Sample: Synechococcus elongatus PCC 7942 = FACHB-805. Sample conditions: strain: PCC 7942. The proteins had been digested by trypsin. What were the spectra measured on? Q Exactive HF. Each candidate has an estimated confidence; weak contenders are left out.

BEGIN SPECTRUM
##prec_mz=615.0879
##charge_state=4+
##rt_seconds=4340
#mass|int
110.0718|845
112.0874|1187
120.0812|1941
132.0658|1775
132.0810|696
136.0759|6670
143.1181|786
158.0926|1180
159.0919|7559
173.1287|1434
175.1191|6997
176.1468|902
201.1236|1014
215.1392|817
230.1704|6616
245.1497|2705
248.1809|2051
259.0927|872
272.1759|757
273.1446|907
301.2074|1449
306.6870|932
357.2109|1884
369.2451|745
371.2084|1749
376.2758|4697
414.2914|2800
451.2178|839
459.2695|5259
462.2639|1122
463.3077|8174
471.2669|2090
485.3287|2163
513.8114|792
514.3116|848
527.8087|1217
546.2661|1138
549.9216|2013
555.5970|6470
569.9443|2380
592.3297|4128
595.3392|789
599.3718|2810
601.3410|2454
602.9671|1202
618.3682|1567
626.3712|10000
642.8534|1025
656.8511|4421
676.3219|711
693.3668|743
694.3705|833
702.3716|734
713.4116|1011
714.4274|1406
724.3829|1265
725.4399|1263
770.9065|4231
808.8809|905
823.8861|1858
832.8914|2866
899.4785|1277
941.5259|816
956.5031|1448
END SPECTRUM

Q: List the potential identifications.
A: [TMT6plex]-RPEEISIEEIDWLSSLRR [confident]

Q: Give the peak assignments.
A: [(159.0919, "Imm-W"), (175.1191, "y1"), (230.1704, "cleaved tag"), (459.2695, "y7 2+"), (656.8511, "b9 2+"), (770.9065, "b11 2+"), (592.3297, "b8 2+"), (601.3410, "y5-NH3"), (471.2669, "b6 2+"), (371.2084, "b4 2+"), (618.3682, "y5"), (714.4274, "y6-NH3"), (724.3829, "b4-NH3"), (527.8087, "b7 2+"), (112.0874, "Imm-R-NH3"), (158.0926, "y1-NH3"), (462.2639, "b6-H2O 2+"), (306.6870, "b3 2+"), (514.3116, "y4-NH3"), (941.5259, "b6"), (595.3392, "b3-NH3"), (693.3668, "y11-H2O 2+"), (702.3716, "y11 2+")]

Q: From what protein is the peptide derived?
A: Signal recognition particle receptor FtsY (ftsY, Q31KB7), residues 202 to 219.